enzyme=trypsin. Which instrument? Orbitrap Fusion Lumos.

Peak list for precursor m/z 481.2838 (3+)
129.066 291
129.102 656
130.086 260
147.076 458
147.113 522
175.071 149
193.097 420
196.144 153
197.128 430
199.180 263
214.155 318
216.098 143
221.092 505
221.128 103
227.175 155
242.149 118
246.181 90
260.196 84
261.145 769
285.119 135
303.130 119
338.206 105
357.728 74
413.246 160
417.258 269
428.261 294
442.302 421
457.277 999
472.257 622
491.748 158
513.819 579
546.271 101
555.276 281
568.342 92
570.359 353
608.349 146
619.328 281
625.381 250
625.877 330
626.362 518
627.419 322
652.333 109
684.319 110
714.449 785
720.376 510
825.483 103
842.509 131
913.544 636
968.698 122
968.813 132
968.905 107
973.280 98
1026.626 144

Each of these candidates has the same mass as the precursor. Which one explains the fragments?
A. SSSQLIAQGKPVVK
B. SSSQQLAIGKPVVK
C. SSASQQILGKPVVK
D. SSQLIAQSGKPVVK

D: SSQLIAQSGKPVVK.

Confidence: 99%
Peak labels:
y1-H2O: 129.102
y1-NH3: 130.086
a2: 147.076
y1: 147.113
b2: 175.071
int. PV: 197.128
int. LI-CO: 199.180
int. QL-CO: 214.155
int. SQ: 216.098
int. LI: 227.175
int. QL: 242.149
y2: 246.181
b3-H2O: 285.119
b3: 303.130
y7++: 357.728
y8-NH3++: 413.246
y4: 442.302
y9++: 457.277
y10++: 513.819
y11++: 570.359
y12-H2O++: 625.381
y12-NH3++: 625.877
y6: 627.419
y7: 714.449
y8-NH3: 825.483
y8: 842.509
y9: 913.544
y10: 1026.626